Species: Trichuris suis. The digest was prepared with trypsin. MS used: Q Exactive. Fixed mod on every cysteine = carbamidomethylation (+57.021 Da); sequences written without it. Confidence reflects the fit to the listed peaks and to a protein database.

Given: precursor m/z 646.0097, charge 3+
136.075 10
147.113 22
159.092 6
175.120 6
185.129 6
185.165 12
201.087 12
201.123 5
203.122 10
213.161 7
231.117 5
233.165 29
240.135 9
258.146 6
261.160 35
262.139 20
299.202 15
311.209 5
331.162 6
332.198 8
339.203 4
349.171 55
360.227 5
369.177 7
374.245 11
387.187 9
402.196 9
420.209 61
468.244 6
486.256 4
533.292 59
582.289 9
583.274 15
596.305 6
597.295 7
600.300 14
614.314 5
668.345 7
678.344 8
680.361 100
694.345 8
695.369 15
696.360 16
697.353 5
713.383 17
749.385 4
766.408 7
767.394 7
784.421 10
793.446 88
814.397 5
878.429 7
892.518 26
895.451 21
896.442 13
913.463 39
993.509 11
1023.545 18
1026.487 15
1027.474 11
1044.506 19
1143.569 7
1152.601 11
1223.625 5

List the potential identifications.
VGTVENIAEMVLFLASDK
Confidence in the match: 98%

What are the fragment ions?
{"147.113": "y1", "185.129": "internal IA", "185.165": "internal VL-CO", "201.087": "internal AE", "201.123": "internal TV", "203.122": "internal MV-CO", "213.161": "internal VL", "231.117": "internal MV", "233.165": "internal LF-CO", "240.135": "b3-H2O", "258.146": "b3", "261.160": "internal LF", "262.139": "y2", "331.162": "y3-H2O", "332.198": "internal FLA", "339.203": "b4-H2O", "349.171": "y3", "360.227": "internal VLF", "374.245": "internal LFL", "387.187": "internal GTVE", "402.196": "y4-H2O", "420.209": "y4", "468.244": "b5-H2O", "486.256": "b5", "533.292": "y5", "582.289": "b6-H2O", "583.274": "b6-NH3", "600.300": "b6", "680.361": "y6", "695.369": "b7-H2O", "696.360": "b7-NH3", "713.383": "b7", "766.408": "b8-H2O", "767.394": "b8-NH3", "784.421": "b8", "793.446": "y7", "892.518": "y8", "895.451": "b9-H2O", "896.442": "b9-NH3", "913.463": "b9", "1023.545": "y9", "1026.487": "b10-H2O", "1027.474": "b10-NH3", "1044.506": "b10", "1143.569": "b11", "1152.601": "y10", "1223.625": "y11"}

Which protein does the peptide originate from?
Oxidoreductase, short chain dehydrogenase/reductase family protein (M513_12618, A0A085LNF8), residues 209 to 226 (other genes whose proteins hold it: 1).